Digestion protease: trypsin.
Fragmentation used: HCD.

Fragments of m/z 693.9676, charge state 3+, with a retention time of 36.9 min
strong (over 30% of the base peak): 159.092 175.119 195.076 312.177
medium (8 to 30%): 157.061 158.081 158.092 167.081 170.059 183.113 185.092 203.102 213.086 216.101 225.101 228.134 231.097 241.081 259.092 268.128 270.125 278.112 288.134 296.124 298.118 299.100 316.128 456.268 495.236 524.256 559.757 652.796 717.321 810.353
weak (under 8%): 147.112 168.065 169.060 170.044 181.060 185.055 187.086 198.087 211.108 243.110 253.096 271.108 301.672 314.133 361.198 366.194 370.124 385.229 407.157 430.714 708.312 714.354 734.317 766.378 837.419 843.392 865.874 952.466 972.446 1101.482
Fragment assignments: 158.092 -> y1-NH3+, 159.092 -> imm W, 175.119 -> y1+, 203.102 -> a2+, 213.086 -> b2-H2O+, 231.097 -> b2+, 241.081 -> internal EE-H2O, 259.092 -> internal EE, 288.134 -> internal EW-CO, 298.118 -> internal EW-H2O, 301.672 -> y5++, 314.133 -> b3-H2O+, 316.128 -> internal EW, 366.194 -> y6++, 385.229 -> y3-NH3+, 430.714 -> y7++, 456.268 -> y4-NH3+, 495.236 -> y8++, 559.757 -> y9++, 652.796 -> y10++, 708.312 -> y11-H2O++, 714.354 -> y6-NH3+, 717.321 -> y11++, 810.353 -> y12++, 843.392 -> y7-NH3+, 865.874 -> y13-H2O++, 972.446 -> y8-NH3+, 1101.482 -> y9-NH3+
Top hit: ETTEWEWEEEEEAARR
How sure: 0.99
Other possibilities: none found
Mods: none